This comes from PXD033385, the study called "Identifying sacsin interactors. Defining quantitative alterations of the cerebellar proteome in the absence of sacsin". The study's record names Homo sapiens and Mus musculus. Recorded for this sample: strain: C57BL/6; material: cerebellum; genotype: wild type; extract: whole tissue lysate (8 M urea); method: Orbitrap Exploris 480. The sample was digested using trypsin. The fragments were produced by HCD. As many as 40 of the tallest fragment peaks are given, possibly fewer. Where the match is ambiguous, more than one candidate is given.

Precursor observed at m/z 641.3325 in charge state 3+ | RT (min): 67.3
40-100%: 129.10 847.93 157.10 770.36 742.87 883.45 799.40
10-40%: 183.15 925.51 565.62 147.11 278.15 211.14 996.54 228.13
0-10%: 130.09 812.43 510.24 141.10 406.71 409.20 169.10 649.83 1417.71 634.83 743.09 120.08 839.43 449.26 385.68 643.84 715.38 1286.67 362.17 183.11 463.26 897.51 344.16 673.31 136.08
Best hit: GVAPLWMRQIPYTMMK, probability 99%
Formula: C88H140N22O20S3
Calculated monoisotopic mass: 1920.9776 Da
Order not shown by the fragments: G1-V2, M7-Q9
Interpreted peaks: {"a2": 129.10, "y1-NH3": 130.09, "imm(Y)": 136.08, "int. AP-CO": 141.10, "y1": 147.11, "b2": 157.10, "int. AP": 169.10, "int. PL-CO": 183.15, "int. PL": 211.14, "b3": 228.13, "y2": 278.15, "int. PYT-H2O": 344.16, "int. PYT": 362.17, "y6++": 385.68, "y3": 409.20, "y4": 510.24, "y13+++": 565.62, "y10++": 649.83, "y5": 673.31, "y11++": 742.87, "y6": 770.36, "y12++": 799.40, "int. PLWMRQ": 812.43, "y13-NH3++": 839.43, "y13++": 847.93, "y7": 883.45}